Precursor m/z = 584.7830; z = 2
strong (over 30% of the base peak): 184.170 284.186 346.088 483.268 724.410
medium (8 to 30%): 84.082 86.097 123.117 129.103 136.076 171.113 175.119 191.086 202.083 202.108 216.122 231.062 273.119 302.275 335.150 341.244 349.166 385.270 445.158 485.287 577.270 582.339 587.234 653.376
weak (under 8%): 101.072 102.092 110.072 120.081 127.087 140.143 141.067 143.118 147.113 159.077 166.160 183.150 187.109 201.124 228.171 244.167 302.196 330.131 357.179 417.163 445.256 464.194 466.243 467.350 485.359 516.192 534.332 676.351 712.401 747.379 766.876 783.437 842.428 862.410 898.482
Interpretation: DDDVAAVPPGGR
Reliability: near certain, 99%
Modifications: none | Elemental formula: C48H77N15O19 | Precursor mass error: -0.5 ppm | Explained intensity: 31% | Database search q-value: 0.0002 | From protein: Cytochrome c peroxidase, mitochondrial (Esi_0009_0009, D8LTK5) | Residues: 201-212 | Observed mass: 1167.551 Da
Assignments:
y1+ 175.119
y5+ 483.268
y6+ 582.339
y7+ 653.376
y8+ 724.410
b2+ 231.062
b3+ 346.088
b4+ 445.158
b5+ 516.192
b6+ 587.234
y5-NH3+ 466.243
a4+ 417.163
internal DDV 330.131
internal DVAA 357.179

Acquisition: The sample comes from Ectocarpus siliculosus. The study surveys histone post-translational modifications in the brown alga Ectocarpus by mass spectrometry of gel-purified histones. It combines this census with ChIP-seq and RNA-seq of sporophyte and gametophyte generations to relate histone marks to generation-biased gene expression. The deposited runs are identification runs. Recorded for this sample: strain: Ec32; material: histones from isolated nuclei; extract: acid-extracted histones, SDS-PAGE gel band, protease digest. Digest: trypsin. Measured on Q Exactive HF-X (HCD).